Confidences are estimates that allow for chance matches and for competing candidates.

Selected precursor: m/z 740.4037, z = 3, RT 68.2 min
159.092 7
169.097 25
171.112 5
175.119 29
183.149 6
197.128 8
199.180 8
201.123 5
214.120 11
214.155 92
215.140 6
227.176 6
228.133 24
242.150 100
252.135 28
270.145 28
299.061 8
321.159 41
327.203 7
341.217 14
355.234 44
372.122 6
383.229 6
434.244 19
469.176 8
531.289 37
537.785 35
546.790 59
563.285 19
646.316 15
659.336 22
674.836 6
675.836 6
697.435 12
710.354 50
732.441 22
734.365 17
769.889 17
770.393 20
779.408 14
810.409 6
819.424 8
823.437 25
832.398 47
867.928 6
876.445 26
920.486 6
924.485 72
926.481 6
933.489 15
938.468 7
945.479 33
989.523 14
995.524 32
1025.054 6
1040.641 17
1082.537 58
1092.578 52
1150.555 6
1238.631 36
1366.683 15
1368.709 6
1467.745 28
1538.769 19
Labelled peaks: 175.119 (y1 +R) | 531.289 (y4 +LQD) | 646.316 (y5 +D) | 832.398 (y6 +W) | 945.479 (y7 +L) | 1082.537 (y8 +H) | 1238.631 (y10 +GV) | 1366.683 (y11 +Q) | 1467.745 (y12 +T) | 734.365 (y12(2+)) | 1538.769 (y13 +A) | 769.889 (y13(2+)) | 819.424 (y14(2+) +V) | 876.445 (y15(2+) +N) | 989.523 (y17(2+) +LL) | 1025.054 (y18(2+) +A) | 171.112 (b1 +(cam)-L) | 242.150 (b2 +A) | 355.234 (b3 +L) | 674.836 (y11-H2O(2+)) | 810.409 (y14-H2O(2+)) | 867.928 (y15-NH3(2+)) | 924.485 (y16-NH3(2+)) | 214.155 (a2) | 199.180 (internal LL-CO) | 214.120 (internal NV) | 227.176 (internal LL) | 228.133 (internal LN) | 327.203 (internal LNV) | 341.217 (internal LLN) | 159.092 (imm(W)) | 770.393 (y13(2+)+i)
Best match: (cam)-LALLNVATQGVHLWDLQDR (prob. 0.80)
Measured neutral mass: 2218.189 Da

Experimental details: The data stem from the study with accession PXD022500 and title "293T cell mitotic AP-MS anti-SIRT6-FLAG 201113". Taxon: Homo sapiens. Recorded for this sample: strain: HEK293T; material: cells; treatment: paclitaxel (mitotic arrest); time: mitosis; medium: DMEM with 10% fetal bovine serum; extract: anti-FLAG immunoprecipitation, in-gel digest. Enzymatic digestion was performed using trypsin. Fragment spectra were generated by HCD and measured on Q Exactive HF.